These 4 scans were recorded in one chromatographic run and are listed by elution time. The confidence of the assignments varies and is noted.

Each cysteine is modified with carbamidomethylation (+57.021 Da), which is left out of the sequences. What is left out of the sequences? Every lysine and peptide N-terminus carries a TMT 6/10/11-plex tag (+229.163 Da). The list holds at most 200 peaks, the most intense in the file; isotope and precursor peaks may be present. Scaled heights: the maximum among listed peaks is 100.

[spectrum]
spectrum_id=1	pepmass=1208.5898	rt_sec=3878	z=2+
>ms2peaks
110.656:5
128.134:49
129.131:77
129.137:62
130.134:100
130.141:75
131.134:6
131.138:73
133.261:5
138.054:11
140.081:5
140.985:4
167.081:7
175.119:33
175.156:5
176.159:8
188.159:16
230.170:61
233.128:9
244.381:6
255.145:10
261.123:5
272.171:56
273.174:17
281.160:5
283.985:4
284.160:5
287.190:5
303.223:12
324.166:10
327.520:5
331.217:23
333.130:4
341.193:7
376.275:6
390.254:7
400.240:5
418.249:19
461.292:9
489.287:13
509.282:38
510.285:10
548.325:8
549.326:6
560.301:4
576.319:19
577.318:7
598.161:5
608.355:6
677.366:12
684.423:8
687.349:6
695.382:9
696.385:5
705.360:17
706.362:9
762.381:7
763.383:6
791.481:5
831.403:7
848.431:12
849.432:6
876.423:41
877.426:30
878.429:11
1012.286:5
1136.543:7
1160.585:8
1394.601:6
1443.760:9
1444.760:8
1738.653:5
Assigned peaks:
* 130.134 = tag reporter
* 129.131 = tag reporter
* 130.141 = tag reporter
* 131.138 = tag reporter
* 129.137 = tag reporter
* 230.170 = cleaved tag
* 272.171 = y2+
* 128.134 = tag reporter
* 876.423 = b7+
* 509.282 = y5-H3PO4+
* 175.119 = y1+
* 877.426 = b7+ isotope
* 331.217 = b1+
* 418.249 = b2+
* 576.319 = b4+
* 705.360 = b5+
* 273.174 = y2+ isotope
* 489.287 = b3+
* 677.366 = a5+
* 848.431 = a7+
* 303.223 = a1+
* 878.429 = b7+ 2nd isotope
* 510.285 = y5-H3PO4+ isotope
* 255.145 = y2-NH3+
* 233.128 = int(PY-CO)
* 706.362 = b5+ isotope
* 461.292 = a3+
* 695.382 = y7-H3PO4+
* 548.325 = a4+
* 341.193 = y3-H3PO4+
* 762.381 = b6+
* 390.254 = a2+
* 577.318 = b4+ isotope
* 1136.543 = b9+
* 608.355 = y6-H3PO4+
* 849.432 = a7+ isotope
* 763.383 = b6+ isotope
* 687.349 = b5-H2O+
* 131.134 = tag reporter
* 261.123 = int(PY)
* 696.385 = y7-H3PO4+ isotope
* 400.240 = b2-H2O+
* 284.160 = int(SVP)
Call: TSASEGNPYVSSTLSVPAS[+79.9663]PR (confidence 90%)
Calculated mass: 2415.1522 Da
Backbone bonds with an ion: 10 of 20
Neutral mass: 2415.165 Da

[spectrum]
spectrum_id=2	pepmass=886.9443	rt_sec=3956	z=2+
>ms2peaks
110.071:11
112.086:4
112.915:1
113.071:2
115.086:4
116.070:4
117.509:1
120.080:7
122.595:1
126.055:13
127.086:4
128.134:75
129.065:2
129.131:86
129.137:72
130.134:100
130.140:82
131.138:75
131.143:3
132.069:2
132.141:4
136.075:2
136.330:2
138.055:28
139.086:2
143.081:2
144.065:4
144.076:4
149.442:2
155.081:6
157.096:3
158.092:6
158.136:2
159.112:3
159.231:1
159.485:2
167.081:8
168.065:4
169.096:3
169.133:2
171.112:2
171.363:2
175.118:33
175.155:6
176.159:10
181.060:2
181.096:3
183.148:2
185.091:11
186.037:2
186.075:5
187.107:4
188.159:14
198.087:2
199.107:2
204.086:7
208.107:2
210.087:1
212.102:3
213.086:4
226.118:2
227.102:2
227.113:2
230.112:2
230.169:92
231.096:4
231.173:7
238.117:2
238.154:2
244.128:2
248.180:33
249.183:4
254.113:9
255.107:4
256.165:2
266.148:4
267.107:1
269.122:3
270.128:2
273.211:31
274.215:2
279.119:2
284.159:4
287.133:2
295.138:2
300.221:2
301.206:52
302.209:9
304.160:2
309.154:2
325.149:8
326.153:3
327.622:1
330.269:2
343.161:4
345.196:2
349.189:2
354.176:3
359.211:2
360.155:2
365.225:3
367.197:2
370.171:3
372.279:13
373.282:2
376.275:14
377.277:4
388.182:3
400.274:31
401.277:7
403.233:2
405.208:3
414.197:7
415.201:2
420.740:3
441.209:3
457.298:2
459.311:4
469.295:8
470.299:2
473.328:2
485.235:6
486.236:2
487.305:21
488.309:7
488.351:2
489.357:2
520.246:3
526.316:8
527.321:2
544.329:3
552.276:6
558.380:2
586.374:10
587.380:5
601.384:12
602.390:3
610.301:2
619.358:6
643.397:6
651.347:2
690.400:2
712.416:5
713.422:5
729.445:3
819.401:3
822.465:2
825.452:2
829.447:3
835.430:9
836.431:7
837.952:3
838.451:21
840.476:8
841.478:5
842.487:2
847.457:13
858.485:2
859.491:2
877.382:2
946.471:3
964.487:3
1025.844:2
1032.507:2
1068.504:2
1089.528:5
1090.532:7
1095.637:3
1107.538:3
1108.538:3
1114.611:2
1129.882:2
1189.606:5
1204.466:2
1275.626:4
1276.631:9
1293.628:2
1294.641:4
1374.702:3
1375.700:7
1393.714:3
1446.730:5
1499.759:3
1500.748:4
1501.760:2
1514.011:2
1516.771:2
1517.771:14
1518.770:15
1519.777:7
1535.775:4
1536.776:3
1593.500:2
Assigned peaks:
* 130.134 = tag reporter
* 230.169 = cleaved tag
* 129.131 = tag reporter
* 130.140 = tag reporter
* 131.138 = tag reporter
* 128.134 = tag reporter
* 129.137 = tag reporter
* 301.206 = b1+
* 175.118 = y1+
* 400.274 = b2+
* 273.211 = a1+
* 487.305 = b3+
* 372.279 = a2+
* 586.374 = b4+
* 835.430 = y7+
* 302.209 = b1+ isotope
* 840.476 = b7-H3PO4+
* 469.295 = b3-H2O+
* 488.309 = b3+ isotope
* 231.173 = cleaved tag isotope
* 836.431 = y7+ isotope
* 1090.532 = y10-H3PO4+ isotope
* 401.277 = b2+ isotope
* 120.080 = imm. F
* 158.092 = y1-NH3+
* 552.276 = y4+
* 643.397 = b5+
* 1089.528 = y10-H3PO4+
* 587.380 = b4+ isotope
* 841.478 = b7-H3PO4+ isotope
* 712.416 = b6-H3PO4+
* 713.422 = b6-H3PO4+ isotope
* 132.141 = tag reporter isotope
* 266.148 = int(PSV-H2O)
* 284.159 = int(PSV)
* 459.311 = a3+
* 1275.626 = y12-H3PO4+
* 112.086 = imm. R-NH3
* 131.143 = tag reporter
* 405.208 = y3+
* 837.952 = precursor-H3PO4++
* 388.182 = y3-NH3+
* 1374.702 = y13-H3PO4+
* 558.380 = a4+
* 373.282 = a2+ isotope
* 287.133 = y2-NH3+
* 1032.507 = y9-H3PO4+
* 274.215 = a1+ isotope
* 842.487 = b7-H3PO4+ 2nd isotope
* 651.347 = y5+
* 470.299 = b3-H2O+ isotope
* 304.160 = y2+
* 244.128 = int(SVG)
* 226.118 = int(SVG-H2O)
Call: AVSVGS[+79.9663]QPSVFTER (confidence 95%)
Calculated mass: 1771.8709 Da
Backbone bonds with an ion: 11 of 13
Neutral mass: 1771.874 Da

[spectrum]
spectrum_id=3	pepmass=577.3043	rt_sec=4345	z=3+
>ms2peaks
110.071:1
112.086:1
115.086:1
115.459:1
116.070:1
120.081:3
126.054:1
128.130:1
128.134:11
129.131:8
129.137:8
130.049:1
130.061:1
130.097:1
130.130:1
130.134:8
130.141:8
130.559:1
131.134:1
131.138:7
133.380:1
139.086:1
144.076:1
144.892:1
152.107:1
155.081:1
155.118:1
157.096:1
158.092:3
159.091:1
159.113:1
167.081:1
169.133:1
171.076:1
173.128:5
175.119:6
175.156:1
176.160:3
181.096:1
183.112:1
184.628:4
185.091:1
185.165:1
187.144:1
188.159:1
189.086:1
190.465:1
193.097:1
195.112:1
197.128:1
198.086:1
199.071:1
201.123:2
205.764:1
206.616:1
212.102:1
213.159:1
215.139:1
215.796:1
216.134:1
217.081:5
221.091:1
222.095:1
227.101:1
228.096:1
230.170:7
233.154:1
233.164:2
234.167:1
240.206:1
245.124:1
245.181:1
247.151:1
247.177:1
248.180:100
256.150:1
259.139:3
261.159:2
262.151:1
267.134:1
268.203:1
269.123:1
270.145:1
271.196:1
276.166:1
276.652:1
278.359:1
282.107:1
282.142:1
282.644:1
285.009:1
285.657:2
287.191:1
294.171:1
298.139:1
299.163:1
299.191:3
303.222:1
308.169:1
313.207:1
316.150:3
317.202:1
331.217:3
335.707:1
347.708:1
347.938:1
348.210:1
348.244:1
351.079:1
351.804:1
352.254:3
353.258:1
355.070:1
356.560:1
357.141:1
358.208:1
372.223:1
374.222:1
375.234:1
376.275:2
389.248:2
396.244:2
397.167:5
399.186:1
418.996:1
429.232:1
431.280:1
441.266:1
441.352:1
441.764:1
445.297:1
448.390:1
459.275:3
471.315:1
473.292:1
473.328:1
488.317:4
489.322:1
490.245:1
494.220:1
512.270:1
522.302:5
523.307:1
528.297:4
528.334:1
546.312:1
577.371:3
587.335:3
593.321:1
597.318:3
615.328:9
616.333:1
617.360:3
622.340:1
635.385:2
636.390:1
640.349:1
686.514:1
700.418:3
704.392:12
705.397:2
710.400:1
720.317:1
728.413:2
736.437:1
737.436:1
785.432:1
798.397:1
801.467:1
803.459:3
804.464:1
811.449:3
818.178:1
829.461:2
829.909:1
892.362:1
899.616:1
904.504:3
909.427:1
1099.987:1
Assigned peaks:
* 704.392 = y6+
* 128.134 = tag reporter
* 615.328 = b4-H3PO4+
* 129.137 = tag reporter
* 130.134 = tag reporter
* 129.131 = tag reporter
* 130.141 = tag reporter
* 230.170 = cleaved tag
* 131.138 = tag reporter
* 175.119 = y1+
* 528.297 = b3-H3PO4+
* 488.317 = y4+
* 331.217 = b1+
* 316.150 = int(VSE)
* 459.275 = b2+
* 803.459 = y7+
* 158.092 = y1-NH3+
* 617.360 = y5+
* 904.504 = y8+
* 259.139 = y2-NH3+
* 728.413 = b5-H3PO4+
* 389.248 = y3+
* 829.461 = b6-H3PO4+
* 705.397 = y6+ isotope
* 276.166 = y2+
* 909.427 = b6-H2O+
* 616.333 = b4-H3PO4+ isotope
* 372.223 = y3-NH3+
* 298.139 = int(VSE-H2O)
* 303.222 = a1+
* 112.086 = imm. R-NH3
* 130.130 = tag reporter
* 489.322 = y4+ isotope
* 128.130 = tag reporter
* 429.232 = int(SEVL)
* 804.464 = y7+ isotope
* 441.266 = b2-H2O+
* 131.134 = tag reporter
* 431.280 = a2+
Call: TQS[+79.9663]SLTVSEVLTR (confidence 75%) or TQSS[+79.9663]LTVSEVLTR (confidence 25%)
The doubt is over which residue is modified.
Neutral mass: 1728.891 Da

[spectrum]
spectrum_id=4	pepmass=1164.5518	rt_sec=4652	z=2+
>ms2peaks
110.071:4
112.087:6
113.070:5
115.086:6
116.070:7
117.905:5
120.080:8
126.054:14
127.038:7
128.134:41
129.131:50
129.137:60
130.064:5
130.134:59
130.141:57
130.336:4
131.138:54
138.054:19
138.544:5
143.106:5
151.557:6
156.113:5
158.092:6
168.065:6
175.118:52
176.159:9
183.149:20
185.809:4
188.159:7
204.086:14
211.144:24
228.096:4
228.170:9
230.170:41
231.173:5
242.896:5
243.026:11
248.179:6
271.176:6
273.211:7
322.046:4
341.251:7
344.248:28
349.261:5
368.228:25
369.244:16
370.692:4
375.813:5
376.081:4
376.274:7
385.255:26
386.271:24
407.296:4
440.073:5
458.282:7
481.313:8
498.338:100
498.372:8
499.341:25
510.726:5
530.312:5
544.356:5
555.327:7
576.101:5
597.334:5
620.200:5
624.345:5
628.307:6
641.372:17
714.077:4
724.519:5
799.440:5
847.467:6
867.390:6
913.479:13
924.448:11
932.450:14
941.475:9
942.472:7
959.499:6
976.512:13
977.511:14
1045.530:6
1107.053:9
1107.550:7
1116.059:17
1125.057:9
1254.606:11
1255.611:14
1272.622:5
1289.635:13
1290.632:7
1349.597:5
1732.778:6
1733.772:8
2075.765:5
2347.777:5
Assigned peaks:
* 498.338 = y4+
* 129.137 = tag reporter
* 130.134 = tag reporter
* 130.141 = tag reporter
* 131.138 = tag reporter
* 175.118 = y1+
* 129.131 = tag reporter
* 230.170 = cleaved tag
* 128.134 = tag reporter
* 385.255 = y3+
* 499.341 = y4+ isotope
* 368.228 = y3-NH3+
* 386.271 = b1+
* 211.144 = int(LP)
* 183.149 = int(LP-CO)
* 641.372 = b3-H3PO4+
* 977.511 = y8+ isotope
* 1255.611 = b9-H3PO4+ isotope
* 1289.635 = y11+
* 976.512 = y8+
* 1254.606 = b9-H3PO4+
* 941.475 = b6-H3PO4+
* 481.313 = y4-NH3+
* 1733.772 = b13-H3PO4+ isotope
* 120.080 = imm. F
* 1290.632 = y11+ isotope
* 555.327 = b2-NH3+
* 942.472 = b6-H3PO4+ isotope
* 1732.778 = b13-H3PO4+
* 271.176 = y2-NH3+
* 158.092 = y1-NH3+
* 847.467 = y7+
* 112.087 = imm. R-NH3
* 231.173 = cleaved tag isotope
* 544.356 = a2+
Call: RWS[+79.9663]GNEPTDEFSDLPLR (confidence 99%)
Calculated mass: 2327.0786 Da
Backbone bonds with an ion: 7 of 16
Neutral mass: 2327.089 Da

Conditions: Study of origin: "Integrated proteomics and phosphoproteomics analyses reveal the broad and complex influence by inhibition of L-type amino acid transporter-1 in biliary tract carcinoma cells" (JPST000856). The sample was obtained from Homo sapiens. Conditions of this sample: strain: KKU-100; material: biliary tract cancer cells; extract: IMAC phosphopeptide enrichment. Proteins were cut into peptides with trypsin. These spectra were measured on Q Exactive.